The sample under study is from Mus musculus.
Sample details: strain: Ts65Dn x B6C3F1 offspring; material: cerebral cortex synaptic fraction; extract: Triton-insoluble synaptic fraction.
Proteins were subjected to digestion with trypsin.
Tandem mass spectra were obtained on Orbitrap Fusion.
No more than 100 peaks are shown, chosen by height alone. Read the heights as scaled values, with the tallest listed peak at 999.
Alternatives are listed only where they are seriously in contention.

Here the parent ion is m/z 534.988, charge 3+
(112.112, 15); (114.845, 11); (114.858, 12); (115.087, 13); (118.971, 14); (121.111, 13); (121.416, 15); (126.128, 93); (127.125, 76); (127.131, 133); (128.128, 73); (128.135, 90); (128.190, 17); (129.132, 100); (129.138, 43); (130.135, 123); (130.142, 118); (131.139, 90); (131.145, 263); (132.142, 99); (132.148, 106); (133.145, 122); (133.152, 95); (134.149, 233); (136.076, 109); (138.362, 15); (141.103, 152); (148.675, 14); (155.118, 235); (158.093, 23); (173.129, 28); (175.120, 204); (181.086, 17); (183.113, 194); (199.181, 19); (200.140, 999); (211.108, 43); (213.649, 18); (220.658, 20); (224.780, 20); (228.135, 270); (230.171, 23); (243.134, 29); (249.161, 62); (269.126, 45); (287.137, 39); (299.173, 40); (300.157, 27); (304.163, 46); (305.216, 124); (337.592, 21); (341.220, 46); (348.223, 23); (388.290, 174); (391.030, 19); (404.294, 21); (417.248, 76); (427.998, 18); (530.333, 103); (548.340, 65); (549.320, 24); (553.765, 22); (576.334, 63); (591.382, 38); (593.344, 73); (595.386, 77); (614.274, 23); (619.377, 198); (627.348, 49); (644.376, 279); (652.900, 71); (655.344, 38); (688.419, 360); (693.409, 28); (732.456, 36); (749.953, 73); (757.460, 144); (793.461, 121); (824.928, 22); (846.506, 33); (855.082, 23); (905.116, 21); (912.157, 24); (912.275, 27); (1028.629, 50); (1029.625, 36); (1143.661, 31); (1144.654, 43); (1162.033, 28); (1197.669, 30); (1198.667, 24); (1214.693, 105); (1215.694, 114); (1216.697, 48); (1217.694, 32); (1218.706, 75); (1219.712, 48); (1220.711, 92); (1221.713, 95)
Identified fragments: 126.128 reporter, 127.125 reporter, 127.131 reporter, 128.128 reporter, 128.135 reporter, 129.132 reporter, 129.138 reporter, 130.135 reporter, 130.142 reporter, 131.139 reporter, 131.145 reporter, 132.142 reporter, 132.148 reporter, 133.145 reporter, 133.152 reporter, 134.149 reporter, 158.093 y1-NH3+, 175.120 y1+, 200.140 a2+, 211.108 b2-NH3+, 228.135 b2+, 243.134 internal IE, 287.137 y2-NH3+, 299.173 b3+, 300.157 internal IAD, 304.163 y2+, 305.216 whole tag, 341.220 internal INL, 417.248 y3+, 530.333 y4+, 548.340 internal DK(+304.21), 595.386 y7++, 619.377 internal ADK(+304.21), 627.348 y5-NH3+, 644.376 y5+, 652.900 y8++, 688.419 y9++, 732.456 internal IADK(+304.21), 757.460 y6+, 846.506 b5+
Hits: {"NIADK(+304.21)INLIER": "99%"}
Explained intensity: 65%; Protein match: DmX-like protein 2 (Dmxl2, Q8BPN8); Taxon: Mus musculus; Observed mass: 1601.942 Da